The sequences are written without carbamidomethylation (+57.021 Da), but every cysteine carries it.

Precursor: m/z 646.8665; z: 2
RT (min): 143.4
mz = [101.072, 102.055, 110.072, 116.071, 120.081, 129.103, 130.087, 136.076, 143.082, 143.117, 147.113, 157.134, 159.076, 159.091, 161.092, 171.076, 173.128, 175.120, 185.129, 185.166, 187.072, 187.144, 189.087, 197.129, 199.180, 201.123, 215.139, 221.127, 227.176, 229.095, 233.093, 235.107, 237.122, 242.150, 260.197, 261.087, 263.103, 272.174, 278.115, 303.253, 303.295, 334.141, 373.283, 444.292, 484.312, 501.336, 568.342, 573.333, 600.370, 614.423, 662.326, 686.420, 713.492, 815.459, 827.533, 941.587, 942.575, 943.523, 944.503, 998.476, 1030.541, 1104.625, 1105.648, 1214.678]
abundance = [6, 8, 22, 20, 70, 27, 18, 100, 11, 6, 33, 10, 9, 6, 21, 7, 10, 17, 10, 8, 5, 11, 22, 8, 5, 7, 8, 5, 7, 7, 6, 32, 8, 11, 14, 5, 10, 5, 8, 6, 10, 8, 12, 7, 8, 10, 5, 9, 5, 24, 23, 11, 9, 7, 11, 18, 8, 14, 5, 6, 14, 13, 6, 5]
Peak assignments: 147.11 is y1 | 260.20 is y2 | 373.28 is y3 | 501.34 is y4 | 614.42 is y5 | 713.49 is y6 | 827.53 is y7 | 941.59 is y8 | 189.09 is b2 | 129.10 is y1-H2O | 130.09 is y1-NH3 | 484.31 is y4-NH3 | 171.08 is b2-H2O | 334.14 is b3-H2O | 161.09 is a2 | 101.07 is immonium Q | 136.08 is immonium Y
Sequence: STYNNVLQLIK, 0.99
Mods: none; Elemental formula: C58H97N15O18; Calculated monoisotopic mass: 1291.7136 Da; Precursor error: +3.7 ppm; Explained intensity: 40%; Cleavages seen: 9 of 10; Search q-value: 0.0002; Protein match: Intermembrane lipid transfer protein VPS13A (VPS13A, Q96RL7); Taxon: Homo sapiens; Observed mass: 1291.718 Da

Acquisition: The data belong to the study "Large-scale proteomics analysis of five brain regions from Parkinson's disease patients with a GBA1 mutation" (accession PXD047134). This one is from Homo sapiens. Recorded for this sample: material: brain tissue; clinical group: control. Proteins were proteolysed with trypsin. MS instrument: Q Exactive HF | fragmentation: HCD.